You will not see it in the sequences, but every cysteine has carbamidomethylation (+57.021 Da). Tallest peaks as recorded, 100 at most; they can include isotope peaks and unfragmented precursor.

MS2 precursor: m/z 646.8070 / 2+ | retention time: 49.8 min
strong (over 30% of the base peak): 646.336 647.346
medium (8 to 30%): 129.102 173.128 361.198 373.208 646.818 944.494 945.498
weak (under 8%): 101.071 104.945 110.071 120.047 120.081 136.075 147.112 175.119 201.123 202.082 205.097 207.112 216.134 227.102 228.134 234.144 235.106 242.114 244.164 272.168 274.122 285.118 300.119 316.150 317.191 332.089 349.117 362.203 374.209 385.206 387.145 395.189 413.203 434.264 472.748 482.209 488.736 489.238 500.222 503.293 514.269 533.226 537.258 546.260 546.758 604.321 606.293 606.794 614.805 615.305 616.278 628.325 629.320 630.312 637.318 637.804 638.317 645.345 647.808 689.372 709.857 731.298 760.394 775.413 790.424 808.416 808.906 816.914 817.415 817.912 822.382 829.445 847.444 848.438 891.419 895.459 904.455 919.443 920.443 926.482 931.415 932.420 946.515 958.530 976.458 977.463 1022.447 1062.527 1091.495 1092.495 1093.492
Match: SNM(+15.99)PGTWSVAAR
Estimated confidence: secure, 99%
Formula: C54H85N17O18S | Calculated monoisotopic mass: 1291.5979 Da | Matched intensity: 19% | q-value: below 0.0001 | Measured neutral mass: 1291.599 Da | Order taken from the database: S1-N2, S8-V9
Annotated peaks: 175.119: y1, 202.082: b2, 285.118: b3-CH4SO, 317.191: y3, 332.089: b3-NH3, 349.117: b3, 472.748: y9(2+), 503.293: y5, 537.258: y10-H2O(2+), 614.805: prec-CH4SO(2+), 615.305: prec-CH4SO(2+) M+1, 637.804: prec-H2O(2+), 689.372: y6, 790.424: y7, 847.444: y8, 926.482: y9-H2O, 944.494: y9, 945.498: y9 M+1

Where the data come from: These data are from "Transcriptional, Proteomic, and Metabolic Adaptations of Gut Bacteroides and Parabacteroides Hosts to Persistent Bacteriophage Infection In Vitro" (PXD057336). Pellets and lyophilized supernatants were lysed in SDS/TEAB, reduced with DTT, alkylated with IAA and trypsin-digested on S-Trap columns. 1D nanoLC-MS/MS ran on a 75 cm C18 column with a 140 min gradient on an Orbitrap Exploris 480, top-15 DDA. Proteins were digested with trypsin. Note that the data were acquired on Orbitrap Exploris 480 with HCD fragmentation.